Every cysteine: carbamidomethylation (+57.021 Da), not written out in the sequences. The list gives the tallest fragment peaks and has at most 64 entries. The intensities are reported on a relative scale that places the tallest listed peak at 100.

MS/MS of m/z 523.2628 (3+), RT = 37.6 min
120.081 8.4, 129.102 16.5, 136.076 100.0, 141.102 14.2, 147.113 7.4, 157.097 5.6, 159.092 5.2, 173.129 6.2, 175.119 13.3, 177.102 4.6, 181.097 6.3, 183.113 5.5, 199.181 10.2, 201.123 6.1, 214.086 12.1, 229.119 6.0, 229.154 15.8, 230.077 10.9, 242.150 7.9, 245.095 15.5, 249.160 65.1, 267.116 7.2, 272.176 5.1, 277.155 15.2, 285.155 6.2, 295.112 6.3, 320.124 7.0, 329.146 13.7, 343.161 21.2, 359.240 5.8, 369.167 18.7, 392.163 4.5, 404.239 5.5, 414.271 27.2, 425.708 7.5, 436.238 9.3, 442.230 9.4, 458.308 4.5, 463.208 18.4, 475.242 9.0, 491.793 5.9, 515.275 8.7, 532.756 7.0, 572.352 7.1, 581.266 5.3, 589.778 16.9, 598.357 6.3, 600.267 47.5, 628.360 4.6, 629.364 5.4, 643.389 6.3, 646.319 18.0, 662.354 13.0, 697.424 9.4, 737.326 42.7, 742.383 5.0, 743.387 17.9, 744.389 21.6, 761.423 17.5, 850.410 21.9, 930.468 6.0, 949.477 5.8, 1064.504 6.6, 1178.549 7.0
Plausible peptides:
1. YLINDVLHHCQR | very high, 99%
Mass error: -3.8 ppm | Share of listed intensity explained: 56% | From protein: Calcium homeostasis endoplasmic reticulum protein (CHERP, Q8IWX8) | Organism: Homo sapiens | Order taken from the database: Y1-L2, C10-Q11
Annotated peaks:
136.076  immonium Y
175.119  y1
230.077  int. ND
249.160  a2
277.155  b2
329.146  int. NDV
343.161  int. IND
369.167  y5(2+)
425.708  y6(2+)
442.230  int. INDV
463.208  y3
475.242  y7(2+)
532.756  y8(2+)
581.266  y9-NH3(2+)
589.778  y9(2+)
600.267  y4
646.319  y10(2+)
737.326  y5
850.410  y6
949.477  y7
1064.504  y8
1178.549  y9

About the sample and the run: The material is from Homo sapiens. Fragmented by HCD.